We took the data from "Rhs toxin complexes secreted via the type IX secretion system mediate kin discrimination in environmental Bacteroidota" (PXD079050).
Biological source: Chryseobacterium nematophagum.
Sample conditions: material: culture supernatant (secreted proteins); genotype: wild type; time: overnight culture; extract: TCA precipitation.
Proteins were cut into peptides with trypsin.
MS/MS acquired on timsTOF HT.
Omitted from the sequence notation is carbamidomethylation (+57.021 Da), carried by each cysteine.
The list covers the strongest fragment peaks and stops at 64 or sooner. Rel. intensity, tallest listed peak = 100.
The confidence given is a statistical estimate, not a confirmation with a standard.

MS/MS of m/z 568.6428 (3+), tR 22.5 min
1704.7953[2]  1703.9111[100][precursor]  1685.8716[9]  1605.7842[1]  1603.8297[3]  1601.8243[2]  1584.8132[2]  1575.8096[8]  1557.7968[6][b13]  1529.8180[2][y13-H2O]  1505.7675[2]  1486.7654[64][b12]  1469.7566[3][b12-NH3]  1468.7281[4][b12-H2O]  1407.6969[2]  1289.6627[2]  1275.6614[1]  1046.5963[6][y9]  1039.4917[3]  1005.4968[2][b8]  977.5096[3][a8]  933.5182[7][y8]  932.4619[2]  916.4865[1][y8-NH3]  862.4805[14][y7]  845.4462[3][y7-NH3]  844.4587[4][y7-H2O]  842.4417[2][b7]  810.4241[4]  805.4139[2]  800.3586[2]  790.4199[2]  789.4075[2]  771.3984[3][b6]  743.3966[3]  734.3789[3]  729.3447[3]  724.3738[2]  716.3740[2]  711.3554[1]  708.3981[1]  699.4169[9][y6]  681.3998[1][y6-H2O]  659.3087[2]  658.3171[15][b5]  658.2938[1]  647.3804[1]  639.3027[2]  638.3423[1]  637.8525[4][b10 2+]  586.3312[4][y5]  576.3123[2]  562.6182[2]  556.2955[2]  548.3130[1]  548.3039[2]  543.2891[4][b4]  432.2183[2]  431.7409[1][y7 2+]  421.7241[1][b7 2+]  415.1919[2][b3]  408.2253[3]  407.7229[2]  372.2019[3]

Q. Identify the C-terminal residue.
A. K = lysine.

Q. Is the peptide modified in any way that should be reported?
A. No, none.

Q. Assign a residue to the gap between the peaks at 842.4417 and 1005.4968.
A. The distance between the peaks is 163.0551, which fits the residue mass of tyrosine (Y), 163.0633.

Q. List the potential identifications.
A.
1. REEKDIAYLRPDAK - 99%

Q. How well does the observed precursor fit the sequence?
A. m/z (calc) = 568.6407; error = +3.7 ppm.